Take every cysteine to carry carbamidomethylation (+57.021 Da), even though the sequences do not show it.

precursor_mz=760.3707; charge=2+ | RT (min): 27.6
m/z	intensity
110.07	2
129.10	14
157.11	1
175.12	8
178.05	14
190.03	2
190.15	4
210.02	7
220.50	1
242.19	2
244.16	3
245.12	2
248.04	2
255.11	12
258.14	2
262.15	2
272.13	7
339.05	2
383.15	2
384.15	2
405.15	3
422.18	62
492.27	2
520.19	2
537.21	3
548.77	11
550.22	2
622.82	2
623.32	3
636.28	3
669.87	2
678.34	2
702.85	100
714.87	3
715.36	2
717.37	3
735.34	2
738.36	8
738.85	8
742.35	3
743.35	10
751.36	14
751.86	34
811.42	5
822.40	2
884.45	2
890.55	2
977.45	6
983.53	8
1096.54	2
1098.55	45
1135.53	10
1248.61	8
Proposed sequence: DRIGTGGQVVDCSR, 99%
Modified residues: only the fixed ones; Formula: C59H102N22O23S; Monoisotopic mass: 1518.7209 Da; Precursor error: +3.9 ppm; Matched intensity: 73%; Backbone bonds with an ion: 10 of 13; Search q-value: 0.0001; Source protein: E3 ubiquitin-protein ligase SMURF2 (SMURF2, Q9HAU4); Taxon: Homo sapiens; Precursor neutral mass: 1518.727 Da
Peak annotations: 157.11 [y1-H2O+], 175.12 [y1+], 245.12 [y2-NH3+], 255.11 [b2-NH3+], 262.15 [y2+], 272.13 [b2+], 405.15 [y3-NH3+], 422.18 [y3+], 492.27 [b10++], 520.19 [y4-NH3+], 537.21 [y4+], 636.28 [y5+], 702.85 [y13++], 735.34 [y6+], 751.36 [prec-H2O++], 751.86 [prec-NH3++], 884.45 [b9+], 977.45 [y9+], 983.53 [b10+], 1098.55 [b11+], 1135.53 [y11+], 1248.61 [y12+]

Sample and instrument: In terms of species, the sample is from Homo sapiens. Sample conditions: strain: HEK-293T; material: cells. The protein sample was treated with trypsin for digestion. Instrument: Q Exactive (fragmentation by HCD).